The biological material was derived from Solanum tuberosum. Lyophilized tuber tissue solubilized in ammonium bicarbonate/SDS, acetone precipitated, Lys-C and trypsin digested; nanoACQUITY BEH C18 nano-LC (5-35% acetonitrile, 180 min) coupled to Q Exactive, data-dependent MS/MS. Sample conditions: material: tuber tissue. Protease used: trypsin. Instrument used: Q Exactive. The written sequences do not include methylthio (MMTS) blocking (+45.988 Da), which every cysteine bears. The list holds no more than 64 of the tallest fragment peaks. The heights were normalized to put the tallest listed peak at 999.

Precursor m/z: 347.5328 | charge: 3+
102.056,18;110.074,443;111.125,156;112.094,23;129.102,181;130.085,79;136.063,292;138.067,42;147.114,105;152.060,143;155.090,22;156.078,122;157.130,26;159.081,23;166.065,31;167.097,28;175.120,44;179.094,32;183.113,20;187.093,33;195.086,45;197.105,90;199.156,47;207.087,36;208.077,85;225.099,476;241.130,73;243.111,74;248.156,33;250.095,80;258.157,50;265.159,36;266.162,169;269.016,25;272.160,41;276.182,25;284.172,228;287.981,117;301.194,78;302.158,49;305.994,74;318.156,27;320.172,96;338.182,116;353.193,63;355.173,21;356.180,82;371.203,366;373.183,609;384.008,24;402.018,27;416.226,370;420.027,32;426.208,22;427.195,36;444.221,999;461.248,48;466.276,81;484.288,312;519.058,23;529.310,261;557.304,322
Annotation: 147.114 (y1 +K), 284.172 (y2 +H), 371.203 (y3 +S), 484.288 (y4 +L), 258.157 (b2 +TR), 373.183 (b3 +D), 187.093 (b3++), 444.221 (b4 +A), 557.304 (b5 +I), 129.102 (y1-H2O), 130.085 (y1-NH3), 266.162 (y2-H2O), 353.193 (y3-H2O), 466.276 (y4-H2O), 241.130 (b2-NH3), 355.173 (b3-H2O), 426.208 (b4-H2O), 427.195 (b4-NH3), 416.226 (a4), 529.310 (a5), 197.105 (internal SH-CO), 207.087 (internal SH-H2O), 225.099 (internal SH), 320.172 (internal LSH-H2O), 338.182 (internal LSH), 110.074 (H immonium)
ID: TRDAILSHK
Confidence: secure, 99%
Modified residues: none | Elemental formula: C44H77N15O14 | Precursor error: -0.8 ppm | Matched intensity: 73% | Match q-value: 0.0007 | Precursor neutral mass: 1039.577 Da